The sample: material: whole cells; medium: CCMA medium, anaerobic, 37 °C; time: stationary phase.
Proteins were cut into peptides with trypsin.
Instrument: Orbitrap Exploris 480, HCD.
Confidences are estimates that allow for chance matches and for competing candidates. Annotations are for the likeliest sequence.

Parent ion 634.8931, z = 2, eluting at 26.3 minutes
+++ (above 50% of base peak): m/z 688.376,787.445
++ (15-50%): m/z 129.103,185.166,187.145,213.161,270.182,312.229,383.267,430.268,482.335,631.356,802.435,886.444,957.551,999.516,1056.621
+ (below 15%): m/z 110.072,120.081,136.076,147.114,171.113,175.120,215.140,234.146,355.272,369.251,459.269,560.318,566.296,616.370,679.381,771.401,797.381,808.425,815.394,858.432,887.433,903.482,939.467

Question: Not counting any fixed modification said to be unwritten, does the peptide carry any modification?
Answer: Nope.

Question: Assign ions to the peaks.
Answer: 171.113 (internal VA) | 175.120 (y1+) | 185.166 (a2+) | 213.161 (b2+) | 270.182 (internal VVA) | 312.229 (b3+) | 355.272 (a4+) | 369.251 (internal VVAV) | 383.267 (b4+) | 459.269 (y5+) | 482.335 (b5+) | 560.318 (y6+) | 631.356 (y7+) | 688.376 (y8+) | 787.445 (y9+) | 957.551 (y11+) | 1056.621 (y12+)

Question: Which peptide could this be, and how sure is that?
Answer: LVVAVVGATGAVGR
Confidence: firm, 99%

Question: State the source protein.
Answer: Aspartate-semialdehyde dehydrogenase (asd, Q726Q8, Nitratidesulfovibrio vulgaris), residues 6 to 19.

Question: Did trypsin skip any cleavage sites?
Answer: Missed cleavages: none.

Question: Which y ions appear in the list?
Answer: y1, y5, y6, y7, y8, y9, y11 and y12.

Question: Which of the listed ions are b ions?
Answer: b2, b3, b4 and b5.